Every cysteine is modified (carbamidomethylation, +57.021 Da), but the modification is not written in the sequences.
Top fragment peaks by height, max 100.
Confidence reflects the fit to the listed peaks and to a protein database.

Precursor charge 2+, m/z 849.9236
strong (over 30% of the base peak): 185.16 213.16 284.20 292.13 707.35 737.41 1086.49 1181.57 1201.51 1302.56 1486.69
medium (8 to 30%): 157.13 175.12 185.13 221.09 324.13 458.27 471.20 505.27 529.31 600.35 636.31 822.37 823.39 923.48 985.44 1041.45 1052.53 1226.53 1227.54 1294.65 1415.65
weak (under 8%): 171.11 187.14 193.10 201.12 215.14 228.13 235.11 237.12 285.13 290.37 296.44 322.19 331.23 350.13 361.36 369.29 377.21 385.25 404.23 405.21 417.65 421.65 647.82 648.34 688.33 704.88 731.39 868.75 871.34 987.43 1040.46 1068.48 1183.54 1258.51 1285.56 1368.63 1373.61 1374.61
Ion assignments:
157.13	int AI-CO
171.11	int VA
175.12	y1
185.13	int AI
185.16	a2
187.14	int IT-CO
213.16	b2
215.14	int IT
284.20	b3
350.13	int YDA
385.25	int VAIT
404.23	y3
505.27	y4
636.31	y5
707.35	y6
822.37	y7
985.44	y8
1068.48	y9-H2O
1086.49	y9
1201.51	y10
1302.56	y11
1415.65	y12
1486.69	y13
Putative peptide: IVAITDTYDAMTTQR
Posterior probability: 99%
Other candidates: none
Mods: none; Molecular formula: C72H119N19O26S; Theoretical neutral mass: 1697.8294 Da; Precursor mass error: +1.9 ppm; Cleavages seen: 12 of 14; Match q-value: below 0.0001; Measured neutral mass: 1697.833 Da; Residues the ladder does not order: I1-V2, T13-Q14

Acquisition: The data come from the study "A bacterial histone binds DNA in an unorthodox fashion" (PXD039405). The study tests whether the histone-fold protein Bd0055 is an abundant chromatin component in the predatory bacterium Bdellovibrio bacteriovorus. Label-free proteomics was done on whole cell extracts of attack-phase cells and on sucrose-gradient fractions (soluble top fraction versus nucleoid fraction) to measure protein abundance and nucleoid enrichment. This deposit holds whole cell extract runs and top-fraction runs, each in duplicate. The digest was prepared with trypsin. Fragmentation by HCD.